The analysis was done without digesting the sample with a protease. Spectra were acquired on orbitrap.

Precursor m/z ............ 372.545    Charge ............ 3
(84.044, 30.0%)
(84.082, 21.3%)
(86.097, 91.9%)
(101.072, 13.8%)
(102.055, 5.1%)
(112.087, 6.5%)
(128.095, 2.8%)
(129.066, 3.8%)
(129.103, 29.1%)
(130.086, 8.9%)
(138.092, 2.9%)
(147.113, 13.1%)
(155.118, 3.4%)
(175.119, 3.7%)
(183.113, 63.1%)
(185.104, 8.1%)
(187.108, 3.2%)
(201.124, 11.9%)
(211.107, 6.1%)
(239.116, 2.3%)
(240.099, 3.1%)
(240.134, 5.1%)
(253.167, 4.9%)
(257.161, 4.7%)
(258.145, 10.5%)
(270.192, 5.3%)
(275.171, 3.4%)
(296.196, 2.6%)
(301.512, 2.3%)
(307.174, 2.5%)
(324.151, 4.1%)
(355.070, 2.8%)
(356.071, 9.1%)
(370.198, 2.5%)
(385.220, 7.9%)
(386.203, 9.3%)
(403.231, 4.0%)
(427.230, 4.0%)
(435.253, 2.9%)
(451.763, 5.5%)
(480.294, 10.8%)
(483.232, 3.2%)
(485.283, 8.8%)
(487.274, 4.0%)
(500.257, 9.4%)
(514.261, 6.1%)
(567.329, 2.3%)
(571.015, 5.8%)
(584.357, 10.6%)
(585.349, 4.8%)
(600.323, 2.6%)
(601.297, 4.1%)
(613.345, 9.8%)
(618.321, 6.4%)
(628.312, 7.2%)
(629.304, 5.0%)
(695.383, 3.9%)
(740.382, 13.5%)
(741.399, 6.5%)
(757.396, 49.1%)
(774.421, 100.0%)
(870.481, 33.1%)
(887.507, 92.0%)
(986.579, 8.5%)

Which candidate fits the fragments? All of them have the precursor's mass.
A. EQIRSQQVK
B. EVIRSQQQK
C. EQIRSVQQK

Candidate B. Ion types: b and y; matched: 2 for A, 8 for B and 5 for C.

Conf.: 0.99
Fragment annotation:
imm(E-18) 84.044
imm(K-17) 84.082
imm(L/I) 86.097
imm(Q) 101.072
a1 102.055
imm(R-17) 112.087
y1-18 129.103
y1-17 130.086
y2^2 138.092
y1 147.113
a2 201.124
b2-18 211.107
y2-18 257.161
y2-17 258.145
internal IR 270.192
y2 275.171
y3-18 385.220
y3-17 386.203
y3 403.231
y7-18^2 435.253
b4-18 480.294
y8-17^2 485.283
internal RSQQ 500.257
y4-17 514.261
b5-18 567.329
y5-17 601.297
y5 618.321
b6-18 695.383
y6-17 757.396
y6 774.421
y7-17 870.481
y7 887.507
y8 986.579